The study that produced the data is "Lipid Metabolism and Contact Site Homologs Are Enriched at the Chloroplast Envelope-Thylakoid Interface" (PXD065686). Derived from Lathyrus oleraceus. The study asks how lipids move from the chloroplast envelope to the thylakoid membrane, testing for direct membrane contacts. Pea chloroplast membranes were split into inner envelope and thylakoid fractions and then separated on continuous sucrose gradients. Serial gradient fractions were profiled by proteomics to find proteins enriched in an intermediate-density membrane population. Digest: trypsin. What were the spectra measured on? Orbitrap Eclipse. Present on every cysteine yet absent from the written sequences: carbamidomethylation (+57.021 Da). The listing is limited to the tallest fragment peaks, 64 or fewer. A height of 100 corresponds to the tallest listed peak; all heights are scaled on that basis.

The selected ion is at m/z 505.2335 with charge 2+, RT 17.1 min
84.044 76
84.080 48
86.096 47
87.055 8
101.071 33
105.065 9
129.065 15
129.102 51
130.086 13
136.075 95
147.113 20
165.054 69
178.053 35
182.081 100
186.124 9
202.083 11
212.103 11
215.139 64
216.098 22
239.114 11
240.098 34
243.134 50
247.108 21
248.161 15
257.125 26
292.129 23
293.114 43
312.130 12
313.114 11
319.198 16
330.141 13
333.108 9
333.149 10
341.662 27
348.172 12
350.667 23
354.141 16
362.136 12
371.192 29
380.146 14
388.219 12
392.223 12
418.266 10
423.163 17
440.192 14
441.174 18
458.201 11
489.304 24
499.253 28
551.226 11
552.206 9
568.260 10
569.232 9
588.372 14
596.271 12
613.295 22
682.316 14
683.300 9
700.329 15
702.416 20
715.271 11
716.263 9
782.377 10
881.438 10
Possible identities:
#1 LEQQNSQY, 99%
PTMs: none | Calculated monoisotopic mass: 1008.4512 Da | Matched intensity: 48% | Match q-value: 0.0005 | From protein: Uncharacterized protein (KIW84_065278, A0A9D5A9F7) | Stretches of unproven order: L1-E2
Fragment assignments: 182.081 (y1), 243.134 (b2), 371.192 (b3), 499.253 (b4), 613.295 (b5), 700.329 (b6), 292.129 (y2-H2O), 293.114 (y2-NH3), 380.146 (y3-NH3), 596.271 (b5-NH3), 682.316 (b6-H2O), 683.300 (b6-NH3), 215.139 (a2), 312.130 (int(QNS-H2O)), 330.141 (int(QNS)), 458.201 (int(QQNS)), 84.044 (Imm-E-H2O), 86.096 (Imm-L/I), 87.055 (Imm-N), 101.071 (Imm-Q), 136.075 (Imm-Y)
Likely interfering peptide: KEKDPNVNVAVATK, charge 3, m/z 504.95; its peaks: 147.113 (y1), 248.161 (y2), 319.198 (y3), 418.266 (y4), 489.304 (y5), 588.372 (y6), 702.416 (y7)